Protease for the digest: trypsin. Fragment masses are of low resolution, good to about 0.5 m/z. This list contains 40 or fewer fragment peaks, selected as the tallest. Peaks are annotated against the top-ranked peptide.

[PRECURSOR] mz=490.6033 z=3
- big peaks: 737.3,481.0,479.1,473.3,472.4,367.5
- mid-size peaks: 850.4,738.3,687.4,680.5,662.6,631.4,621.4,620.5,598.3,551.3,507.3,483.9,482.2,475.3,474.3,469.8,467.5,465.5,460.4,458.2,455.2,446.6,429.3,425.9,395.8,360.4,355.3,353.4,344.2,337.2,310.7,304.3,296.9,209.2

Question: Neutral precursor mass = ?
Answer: The neutral mass is 1468.788 Da, from (m/z − 1.00728) × 3.

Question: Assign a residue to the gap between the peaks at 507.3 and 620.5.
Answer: The gap comes to 113.2. The residue that fits is leucine or isoleucine (L/I), residue mass 113.1.

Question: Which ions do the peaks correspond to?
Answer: b_6(2+) = 310.7; b_3 = 337.2; b_7(2+) = 367.5; b_8(2+) = 395.8; y_8(2+) = 425.9; b_9(2+) = 460.4; b_5 = 507.3; y_5 = 551.3; b_6 = 620.5; b_6 iso1 = 621.4; b_13(2+) or y_13-H2O(2+) = 662.6; y_7 = 737.3; y_7 iso1 = 738.3; y_8 = 850.4

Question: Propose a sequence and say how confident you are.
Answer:
- KAHGIIIGESTSEK | almost certain

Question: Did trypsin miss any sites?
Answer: Yes; the enzyme missed 1, after K1.